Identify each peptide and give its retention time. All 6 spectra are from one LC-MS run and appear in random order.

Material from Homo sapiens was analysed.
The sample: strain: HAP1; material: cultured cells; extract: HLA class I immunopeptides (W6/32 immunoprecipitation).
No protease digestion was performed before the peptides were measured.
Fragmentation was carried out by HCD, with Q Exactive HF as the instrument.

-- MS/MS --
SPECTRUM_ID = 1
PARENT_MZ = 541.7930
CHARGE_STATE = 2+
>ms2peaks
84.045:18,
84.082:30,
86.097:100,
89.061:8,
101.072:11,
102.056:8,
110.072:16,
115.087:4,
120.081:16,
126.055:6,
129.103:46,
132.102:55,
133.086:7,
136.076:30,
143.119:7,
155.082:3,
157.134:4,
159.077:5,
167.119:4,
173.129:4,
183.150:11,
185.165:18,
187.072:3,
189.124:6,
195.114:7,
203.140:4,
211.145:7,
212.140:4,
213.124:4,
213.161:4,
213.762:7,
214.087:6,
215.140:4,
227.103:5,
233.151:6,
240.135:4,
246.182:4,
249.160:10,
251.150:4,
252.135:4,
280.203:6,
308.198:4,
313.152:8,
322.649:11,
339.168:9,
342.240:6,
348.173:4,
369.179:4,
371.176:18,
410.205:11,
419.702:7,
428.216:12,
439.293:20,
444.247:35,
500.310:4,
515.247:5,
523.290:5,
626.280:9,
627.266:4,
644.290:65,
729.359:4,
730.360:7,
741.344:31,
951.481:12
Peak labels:
mz,ion
86.097,immonium L/I
644.290,b5+
132.102,y1+
741.344,b6+
84.082,immonium K-NH3
439.293,y4+
371.176,b6++
84.045,immonium E-H2O
951.481,b8+
183.150,internal PI-CO
322.649,b5++
101.072,immonium Q
626.280,b5-H2O+
102.056,immonium E
419.702,b7++
211.145,internal PI
195.114,internal PP
342.240,y3+
227.103,internal EP
515.247,b4+
167.119,internal PP-CO
240.135,b2-H2O+
627.266,b5-NH3+
308.198,internal PPI
369.179,b3-H2O+
First choice: KEEQEPPIL 99%
RT (min): 59.5

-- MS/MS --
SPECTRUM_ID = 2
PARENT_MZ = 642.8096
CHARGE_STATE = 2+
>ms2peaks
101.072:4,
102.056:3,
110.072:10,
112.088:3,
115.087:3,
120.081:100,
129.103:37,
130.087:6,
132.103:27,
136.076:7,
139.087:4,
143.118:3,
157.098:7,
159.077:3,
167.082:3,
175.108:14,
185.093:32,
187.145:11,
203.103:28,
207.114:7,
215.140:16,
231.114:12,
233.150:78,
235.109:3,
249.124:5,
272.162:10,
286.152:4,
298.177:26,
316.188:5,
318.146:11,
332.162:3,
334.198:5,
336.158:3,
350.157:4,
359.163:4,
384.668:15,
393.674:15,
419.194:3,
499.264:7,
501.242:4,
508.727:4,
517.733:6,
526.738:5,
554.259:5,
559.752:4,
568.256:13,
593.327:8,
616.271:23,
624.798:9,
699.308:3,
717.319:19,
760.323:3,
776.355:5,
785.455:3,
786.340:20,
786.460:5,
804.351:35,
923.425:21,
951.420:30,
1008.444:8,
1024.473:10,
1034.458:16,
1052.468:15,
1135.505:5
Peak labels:
mz,ion
120.081,immonium F
233.150,y2+
804.351,b7+
185.093,internal TT-H2O
951.420,b8+
203.103,internal TT
132.103,y1+
616.271,b5+
923.425,a8+
786.340,b7-H2O+
717.319,b6+
215.140,y2-H2O+
1034.458,b9-H2O+
393.674,b7-H2O++
1052.468,b9+
175.108,internal TT-CO
568.256,b10-H2O++
231.114,internal FT-H2O
318.146,internal TSF-H2O
1024.473,a9+
207.114,internal SF-CO
517.733,b9-H2O++
526.738,b9++
334.198,y3+
776.355,a7+
316.188,y3-H2O+
249.124,internal FT
1135.505,b10-H2O+
501.242,b4+
101.072,immonium Q
286.152,b2+
359.163,b6++
350.157,b6-H2O++
699.308,b6-H2O+
336.158,internal TSF
102.056,immonium E
112.088,immonium R-NH3
235.109,internal SF
First choice: RESQDTSFTTL 99%
RT (min): 58.1

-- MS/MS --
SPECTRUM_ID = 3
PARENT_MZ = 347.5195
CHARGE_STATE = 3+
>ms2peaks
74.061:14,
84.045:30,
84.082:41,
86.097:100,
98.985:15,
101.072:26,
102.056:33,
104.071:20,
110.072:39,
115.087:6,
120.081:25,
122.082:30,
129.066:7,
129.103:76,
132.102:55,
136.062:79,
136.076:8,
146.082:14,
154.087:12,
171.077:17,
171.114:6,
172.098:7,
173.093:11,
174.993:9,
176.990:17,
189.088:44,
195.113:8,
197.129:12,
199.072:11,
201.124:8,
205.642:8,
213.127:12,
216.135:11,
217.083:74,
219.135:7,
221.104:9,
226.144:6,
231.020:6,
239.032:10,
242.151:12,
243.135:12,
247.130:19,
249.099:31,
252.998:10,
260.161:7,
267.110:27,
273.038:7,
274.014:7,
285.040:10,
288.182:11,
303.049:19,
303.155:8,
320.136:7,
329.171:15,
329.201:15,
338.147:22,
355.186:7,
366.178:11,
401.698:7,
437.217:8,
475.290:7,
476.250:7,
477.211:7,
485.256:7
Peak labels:
mz,ion
86.097,immonium L/I
132.102,y1+
84.082,immonium K-NH3
110.072,immonium H
102.056,immonium E
84.045,immonium E-H2O
101.072,immonium Q
338.147,b3+
243.135,y2-NH3+
242.151,y2-H2O+
173.093,a2+
366.178,internal EHV
437.217,b4+
476.250,y8-H2O++
475.290,y4+
260.161,y2+
320.136,b3-H2O+
485.256,y8++
First choice: AEHVESKQL 99%
RT (min): 20.3

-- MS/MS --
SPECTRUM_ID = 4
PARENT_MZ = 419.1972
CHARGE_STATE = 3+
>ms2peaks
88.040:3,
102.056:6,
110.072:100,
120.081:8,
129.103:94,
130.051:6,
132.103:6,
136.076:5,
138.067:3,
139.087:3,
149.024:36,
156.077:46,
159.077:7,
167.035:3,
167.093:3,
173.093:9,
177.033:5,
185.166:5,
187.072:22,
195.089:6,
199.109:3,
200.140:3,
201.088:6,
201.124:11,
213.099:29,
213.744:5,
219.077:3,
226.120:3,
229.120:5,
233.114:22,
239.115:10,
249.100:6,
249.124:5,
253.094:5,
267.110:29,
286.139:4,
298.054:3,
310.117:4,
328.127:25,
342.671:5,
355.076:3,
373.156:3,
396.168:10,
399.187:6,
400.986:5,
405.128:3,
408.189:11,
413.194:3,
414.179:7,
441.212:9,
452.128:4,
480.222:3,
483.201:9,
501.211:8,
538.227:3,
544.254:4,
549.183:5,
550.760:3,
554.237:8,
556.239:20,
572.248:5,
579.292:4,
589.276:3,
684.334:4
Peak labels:
mz,ion
110.072,immonium H
156.077,y1+
213.099,y2+
267.110,b2+
328.127,y3+
556.239,y5+
201.124,internal DI-CO
408.189,b7++
396.168,b3-H2O+
239.115,a2+
441.212,y4+
483.201,b4-H2O+
554.237,b5-H2O+
120.081,immonium F
501.211,b4+
414.179,b3+
159.077,internal SA
195.089,y2-H2O+
102.056,immonium E
249.100,b2-H2O+
399.187,b7-H2O++
342.671,y6++
229.120,internal DI
572.248,b5+
286.139,internal IDG
310.117,y3-H2O+
544.254,a5+
684.334,y6+
200.140,internal AK
138.067,y1-H2O+
413.194,prec-H2O+++
88.040,immonium D
538.227,y5-H2O+
550.760,b10++
First choice: HEFSAKDIDGH 99%
RT (min): 33.8

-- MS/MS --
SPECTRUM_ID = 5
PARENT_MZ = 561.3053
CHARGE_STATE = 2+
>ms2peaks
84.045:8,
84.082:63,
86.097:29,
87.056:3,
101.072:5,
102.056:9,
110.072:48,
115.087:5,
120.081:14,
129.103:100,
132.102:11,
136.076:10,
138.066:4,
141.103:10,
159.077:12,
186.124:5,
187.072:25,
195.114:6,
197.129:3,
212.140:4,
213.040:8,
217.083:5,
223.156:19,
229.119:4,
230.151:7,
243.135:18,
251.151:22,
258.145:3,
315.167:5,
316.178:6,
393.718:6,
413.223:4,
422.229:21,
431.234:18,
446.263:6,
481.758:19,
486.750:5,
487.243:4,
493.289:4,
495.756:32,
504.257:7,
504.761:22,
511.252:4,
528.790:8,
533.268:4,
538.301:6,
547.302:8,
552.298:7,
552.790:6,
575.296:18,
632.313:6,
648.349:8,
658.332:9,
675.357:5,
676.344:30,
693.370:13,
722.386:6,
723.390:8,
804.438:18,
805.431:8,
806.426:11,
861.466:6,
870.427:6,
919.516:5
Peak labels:
mz,ion
84.082,immonium K-NH3
495.756,b9++
676.344,b6+
86.097,immonium L/I
422.229,b8-H2O++
575.296,b5+
431.234,b8++
243.135,y2-H2O+
804.438,b7+
120.081,immonium F
132.102,y1+
102.056,immonium E
658.332,b6-H2O+
84.045,immonium E-H2O
547.302,a5+
648.349,a6+
552.298,prec-H2O++
504.257,b4+
446.263,y4+
552.790,prec-NH3++
393.718,b7-H2O++
861.466,b8+
315.167,internal KGE
486.750,b9-H2O++
487.243,b9-NH3++
First choice: REAFATKGEL 99%
RT (min): 38.8

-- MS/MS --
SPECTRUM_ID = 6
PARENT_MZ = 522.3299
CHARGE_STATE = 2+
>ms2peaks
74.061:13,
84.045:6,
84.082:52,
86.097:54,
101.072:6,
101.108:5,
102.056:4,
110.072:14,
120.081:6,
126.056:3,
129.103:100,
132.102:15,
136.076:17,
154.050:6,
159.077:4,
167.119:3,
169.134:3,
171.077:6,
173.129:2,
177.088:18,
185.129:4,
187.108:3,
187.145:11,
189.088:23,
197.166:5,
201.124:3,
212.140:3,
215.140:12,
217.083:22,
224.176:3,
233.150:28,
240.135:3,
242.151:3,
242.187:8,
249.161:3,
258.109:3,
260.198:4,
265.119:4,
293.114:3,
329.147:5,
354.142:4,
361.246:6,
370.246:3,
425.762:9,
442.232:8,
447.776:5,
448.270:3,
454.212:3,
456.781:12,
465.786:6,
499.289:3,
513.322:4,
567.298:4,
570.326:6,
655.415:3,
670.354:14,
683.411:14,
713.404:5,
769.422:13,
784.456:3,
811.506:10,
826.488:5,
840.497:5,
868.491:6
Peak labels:
mz,ion
86.097,immonium L/I
84.082,immonium K-NH3
233.150,y2+
132.102,y1+
683.411,b6+
74.061,immonium T
215.140,y2-H2O+
456.781,b8++
811.506,b7+
242.187,b2+
442.232,internal LQEA
84.045,immonium E-H2O
101.072,immonium Q
361.246,y3+
570.326,b5+
101.108,a1+
329.147,internal QEA
447.776,b8-H2O++
102.056,immonium E
513.322,prec-H2O++
655.415,a6+
370.246,b3+
224.176,b2-H2O+
448.270,b8-NH3++
784.456,y7-H2O+
499.289,b4+
First choice: KLQEALKTI 99%
RT (min): 48.6